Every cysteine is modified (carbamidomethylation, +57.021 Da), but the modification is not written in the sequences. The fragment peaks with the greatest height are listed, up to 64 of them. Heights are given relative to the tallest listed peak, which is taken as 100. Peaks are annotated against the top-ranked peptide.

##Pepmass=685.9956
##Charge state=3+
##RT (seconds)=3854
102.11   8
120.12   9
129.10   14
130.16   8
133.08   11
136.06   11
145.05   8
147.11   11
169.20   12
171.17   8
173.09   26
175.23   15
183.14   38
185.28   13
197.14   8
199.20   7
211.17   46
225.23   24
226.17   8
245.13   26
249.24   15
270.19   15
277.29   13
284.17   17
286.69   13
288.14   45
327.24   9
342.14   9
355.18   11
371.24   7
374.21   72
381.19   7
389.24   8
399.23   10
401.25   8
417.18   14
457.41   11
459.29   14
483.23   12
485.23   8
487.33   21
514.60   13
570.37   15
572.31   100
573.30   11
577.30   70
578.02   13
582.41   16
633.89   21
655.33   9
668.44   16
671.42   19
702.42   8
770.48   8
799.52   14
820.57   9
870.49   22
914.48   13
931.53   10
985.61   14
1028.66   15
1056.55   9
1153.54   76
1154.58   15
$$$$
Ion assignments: imm. Y at 136.06, b2 at 173.09, y1 at 175.23, b3-18 at 270.19, y4(2+) at 286.69, b3 at 288.14, a4 at 389.24, b4-18 at 399.23, b4 at 417.18, y4 at 572.31, y4 13C at 573.30, y10(2+) at 577.30, y11(2+) at 633.89, y5 at 671.42, y6 at 799.52, y14(2+) at 820.57, y7 at 870.49, y8 at 985.61, y9 at 1056.55, y10 at 1153.54, y10 13C at 1154.58
Possible sequences:
1) GDDEPIYLPADAQVPYHR, probability 0.99
Elemental formula: C92H134N24O30
Theoretical neutral mass: 2054.9698 Da
Matched intensity: 46%
Bond coverage: 12 of 17
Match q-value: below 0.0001
Neutral mass: 2054.965 Da
Order not shown by the fragments: G1-D2, P5-Y7, P15-H17

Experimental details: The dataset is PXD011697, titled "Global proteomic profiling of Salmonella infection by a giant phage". The digestion used trypsin. The spectra were recorded on Orbitrap Fusion Lumos. Fragments were measured at unit resolution, so match them within 0.5 m/z.